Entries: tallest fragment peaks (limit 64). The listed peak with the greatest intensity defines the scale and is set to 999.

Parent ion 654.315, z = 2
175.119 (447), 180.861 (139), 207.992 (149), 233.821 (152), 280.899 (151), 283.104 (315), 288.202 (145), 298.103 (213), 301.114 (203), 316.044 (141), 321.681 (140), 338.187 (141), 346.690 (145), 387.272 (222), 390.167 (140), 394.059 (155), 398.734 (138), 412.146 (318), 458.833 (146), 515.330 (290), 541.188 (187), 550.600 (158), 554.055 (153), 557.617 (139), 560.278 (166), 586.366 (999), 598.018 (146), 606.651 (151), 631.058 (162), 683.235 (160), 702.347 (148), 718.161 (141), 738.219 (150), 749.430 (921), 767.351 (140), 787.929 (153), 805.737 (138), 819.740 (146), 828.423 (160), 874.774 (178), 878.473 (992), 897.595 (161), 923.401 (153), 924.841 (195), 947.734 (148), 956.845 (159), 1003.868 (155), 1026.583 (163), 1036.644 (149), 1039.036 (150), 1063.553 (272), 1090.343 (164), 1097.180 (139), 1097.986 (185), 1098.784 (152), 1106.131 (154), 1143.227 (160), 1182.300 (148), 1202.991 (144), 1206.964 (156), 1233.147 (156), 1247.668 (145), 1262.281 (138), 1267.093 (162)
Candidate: EDGQEYAQVIR - 99%
Chemical formula: C55H86N16O21 | Intensity explained: 38% | Bonds covered: 8 of 10 | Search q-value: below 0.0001 | Source protein: Uncharacterized protein (CHLRE_02g103550v5, A8I4H4) | Residues: 30-40 | Protein's organism: Chlamydomonas reinhardtii | Measured neutral mass: 1306.615 Da
Assignments: 175.12: y1; 288.20: y2; 301.11: internal DGQ; 387.27: y3; 412.15: b4-H2O; 515.33: y4; 541.19: b5-H2O; 586.37: y5; 749.43: y6; 878.47: y7; 1063.55: y9

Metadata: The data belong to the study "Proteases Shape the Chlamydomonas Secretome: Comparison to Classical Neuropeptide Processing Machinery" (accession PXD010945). Source organism: Chlamydomonas reinhardtii. The sample: material: soluble secretome of mating gametes; extract: SDS-PAGE gel slice, tryptic digest. The digestion used trypsin. Tandem mass spectra were obtained on Orbitrap Fusion.